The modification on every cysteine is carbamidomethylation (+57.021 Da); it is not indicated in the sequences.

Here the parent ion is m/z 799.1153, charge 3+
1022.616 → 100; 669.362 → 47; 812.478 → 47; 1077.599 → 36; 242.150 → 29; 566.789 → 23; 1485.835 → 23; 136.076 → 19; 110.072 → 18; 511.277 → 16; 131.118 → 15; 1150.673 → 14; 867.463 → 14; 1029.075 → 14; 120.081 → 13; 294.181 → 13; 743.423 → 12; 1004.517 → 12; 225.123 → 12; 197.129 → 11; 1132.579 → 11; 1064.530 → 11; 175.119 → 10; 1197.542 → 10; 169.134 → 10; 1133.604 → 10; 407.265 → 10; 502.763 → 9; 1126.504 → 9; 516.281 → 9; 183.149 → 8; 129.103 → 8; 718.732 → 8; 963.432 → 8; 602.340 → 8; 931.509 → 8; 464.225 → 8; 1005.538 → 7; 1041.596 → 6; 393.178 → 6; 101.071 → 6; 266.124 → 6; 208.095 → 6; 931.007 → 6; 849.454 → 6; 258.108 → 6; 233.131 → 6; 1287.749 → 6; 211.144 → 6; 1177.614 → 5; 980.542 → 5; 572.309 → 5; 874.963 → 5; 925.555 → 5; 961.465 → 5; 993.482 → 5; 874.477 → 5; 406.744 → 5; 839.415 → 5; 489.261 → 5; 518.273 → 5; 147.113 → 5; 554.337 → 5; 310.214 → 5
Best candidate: IQPPVIFDPTHQPLPILQWR
Estimated confidence: 99%
Modifications: none
Monoisotopic mass: 2394.3212 Da
Error: +1.2 ppm
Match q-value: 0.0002
Source protein: CheC-like protein domain-containing protein (VC_1083, Q9KT22)
Taxon: Vibrio cholerae
Measured neutral mass: 2394.324 Da
Assigned peaks:
ion	m/z
imm Q	101.07
imm H	110.07
imm F	120.08
internal PV-CO	169.13
y1	175.12
internal PL-CO	183.15
internal PV	197.13
internal PL	211.14
b2-NH3	225.12
b2	242.15
internal HQ	266.12
internal PPV	294.18
internal PVI	310.21
y6^2+	406.74
internal PPVI	407.27
internal PTHQ	464.23
y3	489.26
internal PPVIF	554.34
internal PVIFD	572.31
y4	602.34
internal PPVIFD	669.36
y18^3+	718.73
y12^2+	743.42
y6	812.48
y14^2+	874.48
y7	925.56
y15^2+	931.01
y15^2+ isotope	931.51
y16^2+	980.54
y8	1022.62
y17^2+	1029.08
y18^2+	1077.60
y9	1150.67
y10	1287.75
y12	1485.84

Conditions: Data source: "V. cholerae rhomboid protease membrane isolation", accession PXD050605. The sample was prepared from Vibrio cholerae O1 biovar El Tor str. N16961. Recorded for this sample: strain: N16961; material: membrane fraction; fraction: gel band 10. Proteins were proteolysed with trypsin. MS/MS acquired on Orbitrap Fusion Lumos.